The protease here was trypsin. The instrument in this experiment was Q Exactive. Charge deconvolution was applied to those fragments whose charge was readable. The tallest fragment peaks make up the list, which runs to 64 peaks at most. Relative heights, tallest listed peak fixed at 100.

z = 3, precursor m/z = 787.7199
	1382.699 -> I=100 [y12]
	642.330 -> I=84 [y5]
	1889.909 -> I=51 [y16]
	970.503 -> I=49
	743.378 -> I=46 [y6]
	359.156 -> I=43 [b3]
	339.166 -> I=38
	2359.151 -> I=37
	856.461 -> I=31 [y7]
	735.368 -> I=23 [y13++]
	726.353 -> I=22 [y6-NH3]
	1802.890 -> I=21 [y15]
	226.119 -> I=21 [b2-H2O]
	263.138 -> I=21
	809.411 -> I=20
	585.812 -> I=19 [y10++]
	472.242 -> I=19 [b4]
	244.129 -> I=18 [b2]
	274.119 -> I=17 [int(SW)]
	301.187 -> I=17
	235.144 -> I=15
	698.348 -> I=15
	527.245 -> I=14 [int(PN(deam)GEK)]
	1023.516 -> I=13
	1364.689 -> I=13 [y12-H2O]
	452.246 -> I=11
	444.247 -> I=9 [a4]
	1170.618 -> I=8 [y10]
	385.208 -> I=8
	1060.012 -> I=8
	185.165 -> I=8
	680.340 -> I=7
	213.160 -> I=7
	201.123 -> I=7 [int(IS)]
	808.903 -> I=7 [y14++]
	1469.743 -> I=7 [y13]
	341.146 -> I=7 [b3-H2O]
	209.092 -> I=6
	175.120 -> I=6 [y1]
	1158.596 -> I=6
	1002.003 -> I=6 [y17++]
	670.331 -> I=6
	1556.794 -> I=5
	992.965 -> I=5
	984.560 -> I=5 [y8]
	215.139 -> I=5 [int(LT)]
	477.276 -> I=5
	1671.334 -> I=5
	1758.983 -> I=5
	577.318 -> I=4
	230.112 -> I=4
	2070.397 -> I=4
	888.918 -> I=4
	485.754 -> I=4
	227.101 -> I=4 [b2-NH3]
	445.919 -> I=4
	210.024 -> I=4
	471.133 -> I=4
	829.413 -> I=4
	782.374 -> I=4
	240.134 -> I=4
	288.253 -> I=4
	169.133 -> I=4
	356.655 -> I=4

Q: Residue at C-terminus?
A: Arginine [R].

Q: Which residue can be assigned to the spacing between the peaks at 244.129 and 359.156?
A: The difference is 115.027, which corresponds to aspartate (D), residue mass 115.027.

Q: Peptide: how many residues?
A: 20 residues.

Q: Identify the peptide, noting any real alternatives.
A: DKDISWFSPN(deam)GEKLTPNQQR, probability 0.98

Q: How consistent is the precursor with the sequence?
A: That is an error of -0.8 ppm, since the calculated m/z is 787.7205.